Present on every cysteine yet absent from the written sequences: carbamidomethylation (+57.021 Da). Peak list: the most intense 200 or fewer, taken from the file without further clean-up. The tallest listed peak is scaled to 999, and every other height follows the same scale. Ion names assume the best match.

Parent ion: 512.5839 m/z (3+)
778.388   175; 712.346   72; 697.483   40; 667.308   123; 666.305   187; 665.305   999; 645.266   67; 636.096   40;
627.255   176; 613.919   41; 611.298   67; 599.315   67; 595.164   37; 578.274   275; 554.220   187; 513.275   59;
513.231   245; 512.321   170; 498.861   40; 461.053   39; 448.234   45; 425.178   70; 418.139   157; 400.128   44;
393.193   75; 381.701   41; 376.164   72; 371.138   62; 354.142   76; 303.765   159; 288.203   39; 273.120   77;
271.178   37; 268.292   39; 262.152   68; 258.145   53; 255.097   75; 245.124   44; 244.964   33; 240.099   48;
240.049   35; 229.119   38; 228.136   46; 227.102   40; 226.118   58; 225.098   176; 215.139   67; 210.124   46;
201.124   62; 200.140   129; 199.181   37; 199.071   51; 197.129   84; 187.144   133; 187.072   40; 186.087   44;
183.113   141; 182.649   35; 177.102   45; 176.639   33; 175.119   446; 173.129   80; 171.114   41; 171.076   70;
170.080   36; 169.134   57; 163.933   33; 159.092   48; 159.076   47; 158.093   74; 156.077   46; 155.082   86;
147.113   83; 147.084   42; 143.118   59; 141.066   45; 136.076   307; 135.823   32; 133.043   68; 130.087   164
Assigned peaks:
  175.119 y1 +R
  262.152 y2 +S
  393.193 y3 +M
  578.274 y5 +GQ
  665.305 y6 +S
  778.388 y7 +I
  228.136 b2 +QV
  645.266 b5 +CEQ
  158.093 y1-17
  245.124 y2-17
  376.164 y3-17
  210.124 b2-18
  371.138 b3-17
  627.255 b5-18
  200.140 a2
  173.129 IS-28 internal
  183.113 IS-18 internal
  186.087 GQ internal
  201.124 IS internal
  258.145 ISG internal
  273.120 SGQ internal
  400.128 CEQ-18 internal
  418.139 CEQ internal
  133.043 imm. C(cam)
  666.305 y6+i
  667.308 y6+2i
Possible peptides:
  QVCEQLISGQMSR (confidence 99%)
Formula: C61H106N20O22S2; Intensity explained: 50%; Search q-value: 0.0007; Species: Equus caballus; Precursor neutral mass: 1534.730 Da

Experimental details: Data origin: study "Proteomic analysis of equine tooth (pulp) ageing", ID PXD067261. The biological source of the sample is Equus caballus. The digest was prepared with trypsin. Recorded on Q Exactive HF.